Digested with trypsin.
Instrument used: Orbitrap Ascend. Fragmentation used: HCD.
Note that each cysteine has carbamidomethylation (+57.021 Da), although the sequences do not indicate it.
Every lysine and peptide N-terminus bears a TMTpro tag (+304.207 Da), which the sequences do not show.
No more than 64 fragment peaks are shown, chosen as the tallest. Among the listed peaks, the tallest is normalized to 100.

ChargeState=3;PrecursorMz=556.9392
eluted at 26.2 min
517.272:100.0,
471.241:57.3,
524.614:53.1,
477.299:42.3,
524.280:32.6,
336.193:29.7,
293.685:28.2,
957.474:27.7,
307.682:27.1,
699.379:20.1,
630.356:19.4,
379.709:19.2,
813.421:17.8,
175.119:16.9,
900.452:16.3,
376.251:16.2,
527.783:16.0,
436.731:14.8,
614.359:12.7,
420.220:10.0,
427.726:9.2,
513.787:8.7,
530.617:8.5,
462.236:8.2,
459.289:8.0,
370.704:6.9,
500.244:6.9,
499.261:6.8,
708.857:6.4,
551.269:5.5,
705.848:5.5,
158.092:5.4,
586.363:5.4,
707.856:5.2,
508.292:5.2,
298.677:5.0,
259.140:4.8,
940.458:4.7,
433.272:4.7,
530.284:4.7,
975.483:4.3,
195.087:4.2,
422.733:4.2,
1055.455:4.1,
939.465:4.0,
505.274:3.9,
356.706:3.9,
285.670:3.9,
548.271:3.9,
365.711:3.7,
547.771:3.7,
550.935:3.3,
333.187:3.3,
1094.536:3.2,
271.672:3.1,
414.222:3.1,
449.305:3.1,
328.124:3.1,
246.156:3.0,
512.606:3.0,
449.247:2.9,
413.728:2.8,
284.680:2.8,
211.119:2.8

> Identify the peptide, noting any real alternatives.
ATHGSNS[Phospho]LPSSAR
Confidence: near certain
Competing matches: n/a

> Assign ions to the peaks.
m/z 158.092: y1-NH3
m/z 175.119: y1
m/z 195.087: internal HG
m/z 246.156: y2
m/z 259.140: y5(2+)
m/z 298.677: b3-H2O(2+)
m/z 307.682: b3(2+)
m/z 333.187: y3
m/z 336.193: b4(2+)
m/z 370.704: b5-H2O(2+)
m/z 376.251: b1
m/z 379.709: b5(2+)
m/z 420.220: y4
m/z 427.726: b6-H2O(2+)
m/z 436.731: b6(2+)
m/z 449.305: a2
m/z 459.289: b2-H2O
m/z 471.241: b7-H3PO4(2+)
m/z 477.299: b2
m/z 499.261: y5-H2O
m/z 500.244: y5-NH3
m/z 517.272: y5
m/z 524.280: precursor-H3PO4(3+)
m/z 524.614: precursor-H3PO4(3+) isotope
m/z 527.783: b8-H3PO4(2+)
m/z 547.771: y11-H3PO4(2+)
m/z 548.271: y11-H3PO4(2+) isotope
m/z 550.935: precursor-H2O(3+)
m/z 551.269: precursor-H2O(3+) isotope
m/z 586.363: a3
m/z 614.359: b3
m/z 630.356: y6
m/z 699.379: y7-H3PO4
m/z 813.421: y8-H3PO4
m/z 900.452: y9-H3PO4
m/z 957.474: y10-H3PO4
m/z 1055.455: y10
m/z 1094.536: y11-H3PO4